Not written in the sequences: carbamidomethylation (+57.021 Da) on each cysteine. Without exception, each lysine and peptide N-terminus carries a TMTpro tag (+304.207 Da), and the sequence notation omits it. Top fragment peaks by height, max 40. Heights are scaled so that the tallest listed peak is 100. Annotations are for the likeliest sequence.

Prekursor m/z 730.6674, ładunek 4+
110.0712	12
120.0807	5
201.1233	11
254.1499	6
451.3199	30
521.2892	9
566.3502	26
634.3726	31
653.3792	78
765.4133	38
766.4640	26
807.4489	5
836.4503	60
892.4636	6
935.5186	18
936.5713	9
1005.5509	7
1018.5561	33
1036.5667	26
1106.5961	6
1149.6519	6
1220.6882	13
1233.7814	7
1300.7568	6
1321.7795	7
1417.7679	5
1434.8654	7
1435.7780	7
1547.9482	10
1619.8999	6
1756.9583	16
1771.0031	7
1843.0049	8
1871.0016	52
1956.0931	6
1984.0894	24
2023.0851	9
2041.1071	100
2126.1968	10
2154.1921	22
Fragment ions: y(1) +K at 451.32 | y(2) +D at 566.35 | y(3) +S at 653.38 | y(4) +I at 766.46 | y(6) +GI at 936.57 | y(9) +HNI at 1300.76 | y(14) at 1771.00 | b(2) +TD at 521.29 | b(3) +L at 634.37 | b(4) +M at 765.41 | b(5) +A at 836.45 | b(6) +V at 935.52 | b(7) +T at 1036.57 | b(8) +L at 1149.65 | b(9) +A at 1220.69 | b(11) +QS at 1435.78 | b(13) +LA at 1619.90 | b(14) +H at 1756.96 | b(15) +N at 1871.00 | b(16) +I at 1984.09 | b(17) +G at 2041.11 | b(18) +I at 2154.19 | b(7)-H2O at 1018.56 | b(11)-H2O at 1417.77 | b(17)-H2O at 2023.09 | a(15) at 1843.00 | a(16) at 1956.09 | a(18) at 2126.20 | int(VT) at 201.12 | imm H at 110.07
Sequences that fit:
- TDLMAVTLAQSLAHNIGIISDK (0.99)
PTMs: only the fixed ones; Theoretical neutral mass: 2918.6396 Da; Error: +0.3 ppm; Neutral mass: 2918.640 Da; Order not fixed by the main ion series: T1-D2, Q10-S11, L12-A13

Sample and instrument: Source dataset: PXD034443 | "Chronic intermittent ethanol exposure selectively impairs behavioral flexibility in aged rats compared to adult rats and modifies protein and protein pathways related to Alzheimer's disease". Source organism: Rattus norvegicus. Recorded for this sample: material: hippocampus; time: aged (70 weeks old at start); tmt mix: ethanol gavage and water gavage rats; fraction: 20. The protease here was trypsin. Spectra from Q Exactive HF.